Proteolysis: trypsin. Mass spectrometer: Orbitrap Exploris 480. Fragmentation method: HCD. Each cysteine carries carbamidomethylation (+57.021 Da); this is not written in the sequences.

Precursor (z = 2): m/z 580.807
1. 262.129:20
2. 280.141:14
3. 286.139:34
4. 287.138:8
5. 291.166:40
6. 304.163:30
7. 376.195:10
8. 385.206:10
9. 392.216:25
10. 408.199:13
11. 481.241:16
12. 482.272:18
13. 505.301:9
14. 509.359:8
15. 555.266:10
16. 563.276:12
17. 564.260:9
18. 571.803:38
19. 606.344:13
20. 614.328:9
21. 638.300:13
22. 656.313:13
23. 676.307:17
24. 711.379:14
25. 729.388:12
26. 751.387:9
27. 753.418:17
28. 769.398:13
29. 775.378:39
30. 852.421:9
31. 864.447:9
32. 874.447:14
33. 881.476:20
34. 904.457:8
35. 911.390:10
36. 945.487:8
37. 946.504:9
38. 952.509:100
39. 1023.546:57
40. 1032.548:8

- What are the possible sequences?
  HAAQFTLTSGK (firm, 99%)

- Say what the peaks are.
  262.129: b3-H2O, 280.141: b3, 291.166: y3, 376.195: b7-H2O^2, 385.206: b7^2, 392.216: y4, 408.199: b4, 505.301: y5, 555.266: b5, 571.803: precursor-H2O^2, 606.344: y6, 638.300: b6-H2O, 656.313: b6, 751.387: b7-H2O, 753.418: y7, 769.398: b7, 864.447: y8-NH3, 881.476: y8, 952.509: y9, 1023.546: y10